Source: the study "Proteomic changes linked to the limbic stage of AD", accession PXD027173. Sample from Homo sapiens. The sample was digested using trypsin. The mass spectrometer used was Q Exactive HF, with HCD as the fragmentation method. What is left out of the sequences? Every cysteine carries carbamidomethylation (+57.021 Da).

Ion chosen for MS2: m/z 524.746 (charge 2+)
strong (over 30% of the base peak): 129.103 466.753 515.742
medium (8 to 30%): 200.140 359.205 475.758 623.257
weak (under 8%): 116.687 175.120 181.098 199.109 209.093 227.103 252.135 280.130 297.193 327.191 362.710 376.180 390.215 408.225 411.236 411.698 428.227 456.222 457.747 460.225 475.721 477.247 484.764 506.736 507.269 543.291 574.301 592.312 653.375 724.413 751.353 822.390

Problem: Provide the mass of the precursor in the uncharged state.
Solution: 1047.477 Da, found by subtracting 1.00728 from the m/z and multiplying the difference by 2.

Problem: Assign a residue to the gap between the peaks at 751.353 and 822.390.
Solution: The two peaks differ by 71.037; this matches alanine (A), residue mass 71.037.

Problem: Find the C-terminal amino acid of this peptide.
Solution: Arginine, R.

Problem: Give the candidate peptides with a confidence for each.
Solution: {"EPAKPS[Phospho]PSR": "secure"}

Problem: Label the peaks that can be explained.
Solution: y1+ = 175.12; a2+ = 199.11; int AK = 200.14; b2-H2O+ = 209.09; b2+ = 227.10; b3-H2O+ = 280.13; int PAK = 297.19; y6-H3PO4++ = 327.19; y3+ = 359.21; y7-H3PO4++ = 362.71; y6++ = 376.18; b4-H2O+ = 408.23; y8-H3PO4++ = 411.24; y7++ = 411.70; y4-H3PO4+ = 428.23; y8++ = 460.23; precursor-H3PO4++ = 475.76; precursor-H2O++ = 515.74; b6-H3PO4+ = 592.31; y5+ = 623.26; y6-H3PO4+ = 653.38; y7-H3PO4+ = 724.41; y6+ = 751.35; y7+ = 822.39

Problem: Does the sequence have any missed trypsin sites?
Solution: There are none.